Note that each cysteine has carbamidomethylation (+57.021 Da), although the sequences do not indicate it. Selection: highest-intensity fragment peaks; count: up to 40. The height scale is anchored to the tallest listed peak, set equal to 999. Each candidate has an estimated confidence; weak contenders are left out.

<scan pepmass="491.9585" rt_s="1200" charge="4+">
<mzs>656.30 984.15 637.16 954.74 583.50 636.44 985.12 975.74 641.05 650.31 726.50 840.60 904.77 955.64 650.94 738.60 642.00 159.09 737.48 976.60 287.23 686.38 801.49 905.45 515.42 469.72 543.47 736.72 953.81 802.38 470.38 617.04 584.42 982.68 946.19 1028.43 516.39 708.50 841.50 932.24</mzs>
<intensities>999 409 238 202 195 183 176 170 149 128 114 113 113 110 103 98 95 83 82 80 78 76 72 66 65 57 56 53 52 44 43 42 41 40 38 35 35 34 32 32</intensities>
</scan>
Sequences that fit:
1) SDGHCCFFHDNGDIKR [60%]
Measured neutral mass: 1963.805 Da
Peak assignments: {"470.38": "y11³⁺"}

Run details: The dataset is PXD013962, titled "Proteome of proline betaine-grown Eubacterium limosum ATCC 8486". In terms of species, the sample is from Eubacterium limosum. Proteins were subjected to digestion with trypsin. The peptides were measured on Orbitrap Fusion. Fragment m/z values are accurate only to about 0.5.